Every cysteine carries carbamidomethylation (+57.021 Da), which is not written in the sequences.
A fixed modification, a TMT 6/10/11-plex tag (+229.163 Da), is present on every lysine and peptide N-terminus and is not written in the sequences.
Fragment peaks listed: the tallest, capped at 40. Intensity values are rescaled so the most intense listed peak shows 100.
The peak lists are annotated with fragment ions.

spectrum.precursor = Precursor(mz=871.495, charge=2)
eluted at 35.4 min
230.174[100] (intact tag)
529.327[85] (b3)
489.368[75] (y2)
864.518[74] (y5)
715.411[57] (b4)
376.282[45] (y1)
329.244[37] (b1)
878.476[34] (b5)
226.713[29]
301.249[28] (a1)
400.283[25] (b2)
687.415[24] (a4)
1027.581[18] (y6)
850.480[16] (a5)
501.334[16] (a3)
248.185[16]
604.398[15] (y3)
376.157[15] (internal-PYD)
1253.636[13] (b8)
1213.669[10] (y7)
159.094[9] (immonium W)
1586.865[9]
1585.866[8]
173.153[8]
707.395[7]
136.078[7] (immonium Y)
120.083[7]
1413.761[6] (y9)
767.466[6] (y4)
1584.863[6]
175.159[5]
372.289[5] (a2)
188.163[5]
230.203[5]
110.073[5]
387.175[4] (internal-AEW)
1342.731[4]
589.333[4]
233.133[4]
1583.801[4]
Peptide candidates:
- VAEWYPYDIK [0.99]
Share of listed intensity explained: 85%
Residues the ladder does not order: none

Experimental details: The biological source of the sample is Arabidopsis thaliana. The sample: material: whole seedlings. Digestion was done with trypsin. These are HCD spectra acquired on Q Exactive.